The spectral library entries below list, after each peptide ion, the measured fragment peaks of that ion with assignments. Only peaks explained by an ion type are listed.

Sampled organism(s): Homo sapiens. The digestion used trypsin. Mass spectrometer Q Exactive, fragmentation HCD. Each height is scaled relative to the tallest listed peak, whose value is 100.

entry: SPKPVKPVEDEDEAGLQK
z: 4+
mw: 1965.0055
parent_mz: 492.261
m/z        int        Annotation
129.1028   100        y1-H2O
130.0869   26         y1-NH3
147.1133   90         y1
157.0976   15         b3(2+)
185.0928   26         b2
242.1508   12         AGL internal
257.1619   14         y2-H2O
258.1456   29         y2-NH3
275.1721   12         y2
313.1881   11         b3
388.2563   9          y3
441.1999   9          PVED internal
445.2784   72         y4
509.3087   9          b5
516.3160   37         y5
539.3021   26         b10(2+)
603.8232   12         b11(2+)
652.3312   10         b12-H2O(2+)
661.3373   45         b12(2+)
725.8591   13         b13(2+)
$$$$
Posterior probability: 0.99

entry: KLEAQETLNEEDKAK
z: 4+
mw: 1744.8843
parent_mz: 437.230
m/z        int        Annotation
129.1028   100        y1-H2O
130.0869   24         y1-NH3
147.1133   48         y1
201.1241   15         y2-NH3
213.1241   11         b4-NH3(2+)
218.1507   20         y2
242.1866   17         b2
346.2459   21         y3
351.1782   13         y6-H2O(2+)
353.2194   24         b3-H2O
371.2299   36         b3
417.2045   38         y7(2+)
442.2671   37         b4
461.2738   18         y4
473.7480   20         y8(2+)
524.2709   24         y9(2+)
570.3267   17         b5
579.7881   16         y10-H2O(2+)
590.3176   27         y5
719.3591   32         y6
816.3765   17         y7-NH3
833.4021   60         y7
$$$$
Posterior probability: 0.99

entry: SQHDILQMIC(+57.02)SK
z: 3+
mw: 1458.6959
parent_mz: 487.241
m/z        int        Annotation
129.1029   51         y1-H2O
130.0868   19         y1-NH3
133.0435   15         immonium C(cam)
147.1133   44         y1
234.1457   33         y2
366.1779   12         HDI internal
374.6781   17         y6-H2O(2+)
394.1766   69         y3
405.1638   10         MIC(+57.02) internal
468.1853   91         b4
507.2617   54         y4
553.2740   14         a5
581.2697   100        b5
638.3021   67         y5
694.3541   30         b6
749.3342   59         y6-NH3
766.3604   25         y6
822.4127   13         b7
$$$$
Posterior probability: 0.99

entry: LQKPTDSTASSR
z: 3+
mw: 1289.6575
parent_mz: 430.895
m/z        int        Annotation
157.1092   12         y1-H2O
158.0931   11         y1-NH3
175.1196   48         y1
225.1242   14         b2-NH3
242.1505   27         b2
262.1518   22         y2
349.1841   69         y3
420.2216   100        y4
442.2326   11         KPTD internal
461.2188   20         y9(2+)
521.2709   41         y5
525.2675   23         y10(2+)
580.7852   23         y11-NH3(2+)
608.3019   37         y6
723.3293   13         y7
824.3768   16         y8
903.4207   11         y9-H2O
921.4283   65         y9
$$$$
Posterior probability: 0.99

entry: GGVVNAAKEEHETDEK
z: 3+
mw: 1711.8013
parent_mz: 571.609
m/z        int        Annotation
129.1029   78         y1-H2O
130.0869   15         y1-NH3
147.1134   34         y1
157.0975   5          GV internal
158.0931   8          NA-CO internal
186.0880   14         NA internal
186.1245   16         a3
200.1404   6          AK internal
203.1034   9          ET-CO internal
214.1193   100        b3
231.0983   7          ET internal
257.1256   8          NAA internal
258.1458   58         y2-H2O
276.1564   58         y2
285.1569   8          VNA internal
285.1931   15         a4
313.1876   10         b4
391.1825   6          y3
492.2317   14         y4
500.5722   12         y13(3+)
608.2799   25         y10(2+)
621.2728   12         y5
643.7986   33         y11(2+)
691.8141   10         y12-H2O(2+)
692.3091   26         y12-NH3(2+)
700.8202   88         y12(2+)
719.3358   25         b14(2+)
741.3489   9          y13-H2O(2+)
741.8442   15         y13-NH3(2+)
750.3544   70         y13(2+)
758.3334   13         y6
869.3668   7          y7-H2O
887.3781   10         y7
998.4050   6          y8-H2O
1016.4194  19         y8
1144.5168  11         y9
1215.5513  7          y10
$$$$
Posterior probability: 0.99

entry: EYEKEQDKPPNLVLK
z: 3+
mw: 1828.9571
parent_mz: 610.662
m/z        int        Annotation
129.1029   100        y1-H2O
130.0869   19         y1-NH3
136.0763   15         immonium Y
147.1134   29         y1
212.1033   6          PN internal
240.1348   12         EK-H2O internal
242.1871   9          y2-H2O
244.1284   6          DK internal
258.1458   5          EK internal
260.1978   17         y2
265.1192   31         a2
275.1037   8          b2-H2O
293.1144   4          b2
325.1883   6          PNL internal
359.2668   4          y3
390.7538   44         y7(2+)
422.2414   9          PPNL internal
454.8028   5          y8(2+)
501.2321   5          KEQD internal
521.3101   12         PPNLV internal
604.6582   35         precursor-H2O(3+)
634.3950   8          PPNLVL internal
661.2853   9          b5-H2O
670.8138   6          b11-H2O(2+)
683.4473   25         y6
704.9138   9          y12(2+)
727.3523   7          b12-H2O(2+)
769.4360   10         y13(2+)
780.5001   64         y7
789.3461   5          b6-H2O
904.3724   12         b7-H2O
922.3770   5          b7
1032.4659  6          b8-H2O
$$$$
Posterior probability: 0.99